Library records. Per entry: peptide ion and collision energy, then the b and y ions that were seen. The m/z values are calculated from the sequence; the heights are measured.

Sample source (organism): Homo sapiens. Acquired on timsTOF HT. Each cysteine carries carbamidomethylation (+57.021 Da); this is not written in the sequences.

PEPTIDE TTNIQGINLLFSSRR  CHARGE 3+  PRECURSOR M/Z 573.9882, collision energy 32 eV
430.2296 663 b4,
553.3275 531 y9^2,
581.8382 623 y10^2,
645.8675 918 y11^2,
652.3525 571 y5,
702.4095 837 y12^2,
759.4310 1000 y13^2,
992.5636 469 y8,
1290.7277 633 y11

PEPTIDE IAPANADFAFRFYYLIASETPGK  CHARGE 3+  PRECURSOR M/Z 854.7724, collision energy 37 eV
301.1870 267 y3,
353.2183 206 b4,
538.2984 195 b6,
618.3093 179 y6,
661.3380 328 b12^2,
689.3464 282 y7,
802.4305 244 y8,
824.4014 366 b14^2,
846.4432 126 y14^2,
871.4308 103 b9,
880.9434 233 b15^2,
881.9618 336 y15^2,
915.5146 115 y9,
937.4854 176 b16^2,
955.4960 347 y16^2,
1013.0095 141 y17^2,
1048.5281 366 y18^2,
1105.5494 225 y19^2,
1141.0680 374 y20^2,
1189.5944 1000 y21^2,
1225.1129 176 y22^2

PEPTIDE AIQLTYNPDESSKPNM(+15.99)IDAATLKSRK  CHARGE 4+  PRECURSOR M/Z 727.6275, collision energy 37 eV
313.1870 910 b3,
316.2161 720 y5^2,
495.2906 460 y9^2,
527.3188 1000 b5,
631.4250 460 y5,
690.3821 730 b6,
730.8981 880 y13^2,
732.4727 520 y6,
794.9456 380 y14^2,
803.5098 740 y7,
804.4250 580 b7,
838.4616 720 y15^2,
874.5469 570 y8,
989.5738 340 y9,
1052.5388 760 y19^2,
1109.5603 600 y20^2,
1191.0919 560 y21^2

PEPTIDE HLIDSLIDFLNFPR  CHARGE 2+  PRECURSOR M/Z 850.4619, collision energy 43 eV
479.2613 1000 b4,
793.4355 529 y6,
907.4883 364 b8,
908.4625 264 y7,
1021.5466 446 y8,
1221.6626 785 y10

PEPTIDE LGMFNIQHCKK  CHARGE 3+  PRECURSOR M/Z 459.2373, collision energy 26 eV
275.2078 504 y2,
435.2384 535 y3,
464.2451 496 y7^2,
537.7793 597 y8^2,
563.2646 357 b5,
572.2973 822 y4,
603.2996 535 y9^2,
631.8102 1000 y10^2,
700.3559 264 y5,
813.4399 465 y6,
927.4829 504 y7,
1074.5513 295 y8

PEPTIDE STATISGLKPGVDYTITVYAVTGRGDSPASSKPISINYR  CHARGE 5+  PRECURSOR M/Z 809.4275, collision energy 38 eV
361.1718 421 b4,
431.7427 884 y7^2,
452.2252 358 y3,
495.7902 684 y8^2,
565.3093 505 y4,
652.3413 558 y5,
710.3832 716 y13^2,
731.3934 474 b8,
765.4254 432 y6,
853.4540 926 b17^2,
862.4781 926 y7,
874.4579 379 y16^2,
902.9882 526 b18^2,
990.5731 284 y8,
1003.0267 1000 y19^2,
1013.5626 463 b11,
1038.5453 558 y20^2,
1120.0769 926 y21^2,
1120.0964 758 b22^2,
1220.1350 705 y23^2,
1226.6577 684 b24^2

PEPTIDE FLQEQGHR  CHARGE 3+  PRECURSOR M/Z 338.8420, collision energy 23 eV
369.1993 1000 y3,
389.2183 569 b3,
497.2579 769 y4,
626.3005 861 y5,
754.3591 508 y6

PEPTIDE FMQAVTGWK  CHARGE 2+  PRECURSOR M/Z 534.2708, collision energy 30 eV
279.1162 513 b2,
390.2136 487 y3,
407.1747 354 b3,
478.2119 292 b4,
491.2613 575 y4,
590.3297 920 y5,
661.3668 867 y6,
789.4254 1000 y7,
920.4659 425 y8

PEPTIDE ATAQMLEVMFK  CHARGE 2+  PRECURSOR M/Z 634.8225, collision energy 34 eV
294.1812 1000 y2,
425.2217 750 y3,
524.2901 446 y4,
653.3327 359 y5,
766.4167 435 y6,
897.4573 880 y7,
1096.5530 543 y9

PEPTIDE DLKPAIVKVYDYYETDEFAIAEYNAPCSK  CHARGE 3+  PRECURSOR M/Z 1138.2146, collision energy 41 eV
234.1448 304 y2,
357.2133 213 b3,
491.2282 1000 y4,
562.2654 227 y5,
638.3872 188 b6,
676.3083 314 y6,
685.8241 280 y12^2,
737.4556 217 b7,
784.9216 411 b13^2,
839.3716 314 y7,
849.4429 208 b14^2,
865.5505 304 b8,
922.9040 502 y16^2,
964.6190 140 b9,
968.4142 411 y8,
1022.0015 208 b17^2,
1039.4513 343 y9,
1095.5356 300 b18^2,
1131.0543 507 b19^2,
1152.5354 285 y10,
1187.5963 179 b20^2,
1223.1149 362 b21^2,
1223.5725 242 y11,
1287.6361 251 b22^2,
1369.1678 159 b23^2,
1370.6409 159 y12,
1426.1893 198 b24^2,
1461.7079 266 b25^2,
1528.7153 169 y26^2

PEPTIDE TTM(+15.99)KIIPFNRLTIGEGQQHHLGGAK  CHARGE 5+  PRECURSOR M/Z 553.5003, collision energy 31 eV
445.2769 588 y5,
478.2330 510 b4,
581.2916 873 y11^2,
582.3358 980 y6,
591.3171 784 b5,
716.8682 1000 y14^2,
719.3947 774 y7,
847.4533 647 y8,
982.0165 774 y18^2,
1032.5333 431 y10,
1161.5759 304 y11

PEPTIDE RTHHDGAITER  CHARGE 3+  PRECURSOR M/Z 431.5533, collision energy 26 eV
266.6406 476 b4^2,
324.1541 668 b5^2,
352.6648 464 b6^2,
388.1833 277 b7^2,
395.2150 464 b3,
405.2092 518 y3,
449.7225 1000 y8^2,
495.2492 488 b9^2,
518.2933 337 y4,
589.3304 464 y5,
646.3519 361 y6,
647.3008 693 b5,
761.3788 554 y7,
898.4377 325 y8

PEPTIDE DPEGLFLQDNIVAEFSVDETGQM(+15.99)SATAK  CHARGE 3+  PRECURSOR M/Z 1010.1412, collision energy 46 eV
659.3035 635 b6,
809.3822 554 y8,
900.4462 567 b8,
1129.5160 365 b10,
1154.4994 1000 y11,
1253.5679 432 y12